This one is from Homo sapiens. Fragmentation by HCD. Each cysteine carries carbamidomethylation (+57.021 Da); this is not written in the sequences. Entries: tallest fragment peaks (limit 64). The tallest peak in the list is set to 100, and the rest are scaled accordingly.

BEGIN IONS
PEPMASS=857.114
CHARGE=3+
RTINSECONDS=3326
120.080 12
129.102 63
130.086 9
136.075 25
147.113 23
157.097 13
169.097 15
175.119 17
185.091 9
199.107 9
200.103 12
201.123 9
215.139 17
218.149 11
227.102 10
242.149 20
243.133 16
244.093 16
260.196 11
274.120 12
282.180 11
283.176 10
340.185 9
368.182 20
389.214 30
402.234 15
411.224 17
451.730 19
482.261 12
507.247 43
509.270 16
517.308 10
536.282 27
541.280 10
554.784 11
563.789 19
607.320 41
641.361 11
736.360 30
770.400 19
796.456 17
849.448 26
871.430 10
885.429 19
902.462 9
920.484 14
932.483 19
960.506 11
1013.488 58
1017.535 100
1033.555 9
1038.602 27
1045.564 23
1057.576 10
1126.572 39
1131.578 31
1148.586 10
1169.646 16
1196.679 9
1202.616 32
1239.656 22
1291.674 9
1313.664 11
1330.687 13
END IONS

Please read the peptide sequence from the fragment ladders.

Converting the precursor at m/z 857.114 (3+) to neutral mass gives 2568.320 Da.

y fragments, read from the C-terminus, starting with one water and one proton (19.018):
y1 147.113: +128.095 = K
y2 218.149: +71.036 = A
y4 389.214: +171.065 = a mass that would fit G + N
y5 536.282: +147.068 = F
y6 607.320: +71.038 = A
y7 736.360: +129.040 = E
y8 849.448: +113.088 = L/I
y9 920.484: +71.036 = A
y10 1017.535: +97.051 = P
y11 1131.578: +114.043 = N
y12 1202.616: +71.038 = A
Delta mass, final y ion to intact peptide (MH+): 1366.71 = a stretch that the mass alone does not identify

b ladder as read from the N-terminus, with a proton (1.007) as the base:
b2 185.091: +184.084 = a mass that would fit P + S
b? 641.361: +456.270 = a stretch that the mass alone does not identify
b? 770.400: +129.039 = E
b? 885.429: +115.029 = D
b? 1013.488: +128.059 = Q
b? 1126.572: +113.084 = L/I
b? 1239.656: +113.084 = L/I

From b 1239.656, y 1202.616 and the neutral mass: 128.06 = Q

What the steps support is <184.084><456.270>EDQLLQANPALEAF<171.065>AK; they leave the rest open. L = Leu or Ile.

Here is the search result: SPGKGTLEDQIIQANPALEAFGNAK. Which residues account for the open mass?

SP accounts for the 184.084 gap (calc. 184.085).
GKGTL accounts for the 456.270 gap (calc. 456.270).
GN accounts for the 171.065 gap (calc. 171.064).
Its calculated mass is 2568.318 Da, and the precursor gives 2568.320.

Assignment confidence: 0.99
Explained peaks:
120.080: immonium F
129.102: y1-H2O
130.086: y1-NH3
147.113: y1
157.097: a2
169.097: int. PA
185.091: b2
200.103: int. QA
201.123: y2-NH3
215.139: int. TL
218.149: y2
242.149: int. QI
243.133: int. LE
244.093: int. DQ
282.180: int. PAL
283.176: int. PGK
389.214: y4
411.224: int. PALE
482.261: int. PALEA
507.247: b10^2
509.270: y10^2
536.282: y5
554.784: b11-H2O^2
563.789: b11^2
607.320: y6
641.361: b7
736.360: y7
770.400: b8
849.448: y8
885.429: b9
920.484: y9
1013.488: b10
1017.535: y10
1126.572: b11
1131.578: y11
1202.616: y12
1239.656: b12